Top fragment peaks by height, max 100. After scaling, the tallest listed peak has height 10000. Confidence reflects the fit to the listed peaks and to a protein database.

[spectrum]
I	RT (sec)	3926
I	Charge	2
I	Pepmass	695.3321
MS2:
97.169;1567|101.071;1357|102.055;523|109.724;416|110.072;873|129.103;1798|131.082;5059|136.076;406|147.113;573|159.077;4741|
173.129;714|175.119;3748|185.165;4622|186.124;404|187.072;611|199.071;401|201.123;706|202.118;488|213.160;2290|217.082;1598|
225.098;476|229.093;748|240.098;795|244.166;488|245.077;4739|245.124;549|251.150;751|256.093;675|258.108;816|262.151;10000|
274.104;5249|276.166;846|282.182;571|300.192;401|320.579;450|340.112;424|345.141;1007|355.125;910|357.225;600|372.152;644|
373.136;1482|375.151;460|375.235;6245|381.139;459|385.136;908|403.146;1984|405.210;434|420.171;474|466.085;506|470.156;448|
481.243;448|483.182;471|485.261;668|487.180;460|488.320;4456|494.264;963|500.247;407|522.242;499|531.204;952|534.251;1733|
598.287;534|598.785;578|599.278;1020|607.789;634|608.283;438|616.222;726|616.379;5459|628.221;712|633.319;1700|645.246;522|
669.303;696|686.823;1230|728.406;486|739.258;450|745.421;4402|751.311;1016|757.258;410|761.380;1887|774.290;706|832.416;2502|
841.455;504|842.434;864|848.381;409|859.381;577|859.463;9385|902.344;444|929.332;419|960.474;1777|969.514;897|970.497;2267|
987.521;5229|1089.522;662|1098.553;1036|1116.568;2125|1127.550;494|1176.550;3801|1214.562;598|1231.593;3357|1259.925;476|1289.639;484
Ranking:
* SADEQNEQLLSR (0.99)
PTMs: none | Chemical formula: C55H92N18O24 | Error: -2.5 ppm | Share of listed intensity explained: 69% | Bonds covered: 10 of 11 | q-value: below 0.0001 | Organism: Drosophila melanogaster | Observed mass: 1388.650 Da
Assignments:
y2+: 262.151
y7+: 859.463
y3+: 375.235
y5+: 616.379
b3+: 274.104
y8+: 987.521
a2+: 131.082
b2+: 159.077
int. DE: 245.077
y4+: 488.320
y6+: 745.421
y1+: 175.119
y10+: 1231.593
y8-NH3+: 970.497
y9+: 1116.568
b4+: 403.146
int. DE-CO: 217.082
int. DEQ: 373.136
immonium Q: 101.071
precursor-NH3++: 686.823
y9-H2O+: 1098.553
y8++: 494.264
b5+: 531.204
int. DEQ-H2O: 355.125
b4-H2O+: 385.136
y8-H2O+: 969.514
y7-NH3+: 842.434
int. EQ: 258.108
int. EQ-H2O: 240.098
int. LS-CO: 173.129
b6-NH3+: 628.221
int. LS: 201.123
b7+: 774.290
b3-H2O+: 256.093
y8-H2O++: 485.261
int. EQN: 372.152
y10-NH3++: 607.789
int. AD: 187.072
y3-H2O+: 357.225
y10-NH3+: 1214.562
y2-NH3+: 245.124
immonium E: 102.055
b6+: 645.246
y7-H2O+: 841.455
a4+: 375.151
int. DEQN: 487.180
b8+: 902.344
b7-NH3+: 757.258
Probable second peptide in the scan: VLSEQAQVEETR, charge 2, m/z 694.85; its peaks: b2+ 213.160, y2+ 276.166, b3+ 300.192, y3+ 405.210, y4+ 534.251, y5+ 633.319, y6+ 761.380, y7+ 832.416, y8+ 960.474, y9+ 1089.522, y10+ 1176.550, y11+ 1289.639

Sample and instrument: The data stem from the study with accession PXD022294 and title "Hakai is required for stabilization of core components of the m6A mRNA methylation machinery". The sample under study is from Drosophila melanogaster. Sample conditions: strain: S2R+; material: cells; genotype: control knockdown (lacZ dsRNA). Digestion of the proteins employed trypsin. Instrument: Q Exactive Plus, HCD.